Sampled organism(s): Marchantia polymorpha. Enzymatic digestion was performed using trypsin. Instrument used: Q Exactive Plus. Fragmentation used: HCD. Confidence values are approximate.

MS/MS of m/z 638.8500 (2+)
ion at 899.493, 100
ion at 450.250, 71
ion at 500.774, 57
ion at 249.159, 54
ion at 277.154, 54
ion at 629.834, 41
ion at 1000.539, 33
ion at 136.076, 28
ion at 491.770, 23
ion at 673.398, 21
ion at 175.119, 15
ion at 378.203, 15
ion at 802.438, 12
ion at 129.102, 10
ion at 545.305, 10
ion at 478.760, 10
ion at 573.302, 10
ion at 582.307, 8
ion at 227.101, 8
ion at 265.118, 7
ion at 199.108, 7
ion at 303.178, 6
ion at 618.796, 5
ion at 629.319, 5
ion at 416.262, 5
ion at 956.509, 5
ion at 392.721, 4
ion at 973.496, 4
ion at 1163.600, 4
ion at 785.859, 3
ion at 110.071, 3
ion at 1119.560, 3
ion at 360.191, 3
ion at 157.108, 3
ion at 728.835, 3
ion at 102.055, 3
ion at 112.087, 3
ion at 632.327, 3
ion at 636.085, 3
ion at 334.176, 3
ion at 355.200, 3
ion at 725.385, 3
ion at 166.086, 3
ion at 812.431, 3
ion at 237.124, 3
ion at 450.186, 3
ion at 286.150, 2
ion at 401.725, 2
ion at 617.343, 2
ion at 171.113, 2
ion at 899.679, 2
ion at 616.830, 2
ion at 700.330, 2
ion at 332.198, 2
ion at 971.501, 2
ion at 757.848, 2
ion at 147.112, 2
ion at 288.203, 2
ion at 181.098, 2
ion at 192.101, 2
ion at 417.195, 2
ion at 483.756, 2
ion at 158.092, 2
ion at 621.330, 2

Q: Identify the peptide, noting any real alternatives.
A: {"LYTPEKEQLR": "very high"}

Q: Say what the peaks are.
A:
- y1, 175.119
- y2, 288.203
- y3, 416.262
- y4, 545.305
- y5, 673.398
- y6, 802.438
- y6^2, 401.725
- y7, 899.493
- y7^2, 450.250
- y8, 1000.539
- y8^2, 500.774
- y9, 1163.600
- y9^2, 582.307
- b2, 277.154
- b3, 378.203
- y1-H2O, 157.108
- y1-NH3, 158.092
- y6-H2O^2, 392.721
- y8-H2O^2, 491.770
- y9-H2O^2, 573.302
- b3-H2O, 360.191
- a2, 249.159
- internal-TP-CO, 171.113
- internal-TP-H2O, 181.098
- internal-TP, 199.108
- internal-PE, 227.101
- internal-YT-CO, 237.124
- internal-YT, 265.118
- internal-PEK, 355.200
- internal-PEKEQL, 725.385
- imm. E, 102.055
- imm. R-NH3, 112.087
- imm. Y, 136.076

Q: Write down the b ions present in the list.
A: b2 and b3.

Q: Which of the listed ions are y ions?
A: y1, y2, y3, y4, y5, y6, y7, y8 and y9.

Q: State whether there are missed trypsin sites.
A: 1, C-terminal to K6.

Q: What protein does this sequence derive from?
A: ubiquitinyl hydrolase 1 (AXG93_2334s1170, A0A176W5H6), residues 707 to 716 (shared; other genes: 1).